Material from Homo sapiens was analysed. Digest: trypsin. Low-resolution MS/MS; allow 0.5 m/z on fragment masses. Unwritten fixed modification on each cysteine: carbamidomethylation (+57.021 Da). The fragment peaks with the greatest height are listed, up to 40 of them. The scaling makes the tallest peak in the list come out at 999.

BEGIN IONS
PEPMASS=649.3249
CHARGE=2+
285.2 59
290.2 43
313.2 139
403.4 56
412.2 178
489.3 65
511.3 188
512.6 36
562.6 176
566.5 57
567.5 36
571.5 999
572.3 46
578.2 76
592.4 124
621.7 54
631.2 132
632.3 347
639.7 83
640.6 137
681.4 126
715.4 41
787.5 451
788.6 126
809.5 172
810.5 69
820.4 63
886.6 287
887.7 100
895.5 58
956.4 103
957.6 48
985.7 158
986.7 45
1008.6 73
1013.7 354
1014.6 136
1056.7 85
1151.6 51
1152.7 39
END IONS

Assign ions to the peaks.
y2 (290.2), y3 (403.4), y4 (566.5), y5 (681.4), y6 (809.5), y7 (956.4), y8 (1013.7), y9(2+) (571.5), b3 (285.2), b5 (489.3), b8 (895.5), b9 (1008.6), b10 (1151.6), b7-NH3 (715.4), parent-H2O(2+) (640.6), y6 iso1 (810.5), y7 iso1 (957.6), y8 iso1 (1014.6), b10 iso1 (1152.7)

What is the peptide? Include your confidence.
GVQGFQDYIE[Methyl]K
Est. probability: 90%

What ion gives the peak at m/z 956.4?
The ion at m/z 956.4 is y7, corresponding to the last 7 residues (FQDYIEK), charge 1+.

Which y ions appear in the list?
y2, y3, y4, y5, y6, y7, y8 and y9.

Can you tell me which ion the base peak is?
m/z 571.5 = y9(2+); the last 9 residues (QGFQDYIEK), charge 2+.